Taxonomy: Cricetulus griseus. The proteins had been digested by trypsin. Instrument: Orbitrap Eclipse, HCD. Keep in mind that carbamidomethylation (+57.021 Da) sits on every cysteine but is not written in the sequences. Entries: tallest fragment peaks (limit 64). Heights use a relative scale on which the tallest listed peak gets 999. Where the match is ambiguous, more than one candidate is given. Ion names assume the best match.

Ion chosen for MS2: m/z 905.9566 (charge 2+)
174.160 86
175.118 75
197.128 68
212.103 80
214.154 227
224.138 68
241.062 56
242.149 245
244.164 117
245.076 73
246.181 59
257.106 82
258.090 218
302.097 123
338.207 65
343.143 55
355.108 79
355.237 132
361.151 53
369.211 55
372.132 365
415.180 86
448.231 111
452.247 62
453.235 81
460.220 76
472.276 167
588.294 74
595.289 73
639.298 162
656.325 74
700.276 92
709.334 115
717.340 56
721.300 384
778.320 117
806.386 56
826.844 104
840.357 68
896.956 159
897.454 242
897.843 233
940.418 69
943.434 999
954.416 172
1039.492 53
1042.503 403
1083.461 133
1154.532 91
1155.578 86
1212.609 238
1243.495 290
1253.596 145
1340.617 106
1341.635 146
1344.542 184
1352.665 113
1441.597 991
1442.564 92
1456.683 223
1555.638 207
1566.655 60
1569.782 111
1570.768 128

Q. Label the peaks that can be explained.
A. y2 244.164, y6 588.294, y7 717.340, y9 943.434, y10 1042.503, y11 1155.578, y12 1212.609, y13 1341.635, y14 1456.683, y15 1569.782, b2 242.149, b3 355.237, b6 656.325, y8-NH3(2+) 415.180, b2-H2O 224.138, b3-NH3 338.207, b4-H2O 452.247, b4-NH3 453.235, b6-NH3 639.298, a2 214.154, precursor-H2O(2+) 896.956, precursor-NH3(2+) 897.454, internal VP 197.128, internal DE 245.076, internal DEG 302.097

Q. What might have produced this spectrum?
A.
  QLIDEGIVPEEGGTEPK [secure]
Likely co-fragmented peptide: CPNPTCENMNFSWR (2+), giving y1 175.118, b2 258.090, b3 372.132, y3 448.231, y8 1083.461, y9 1243.495, y10 1344.542, y11 1441.597, y12 1555.638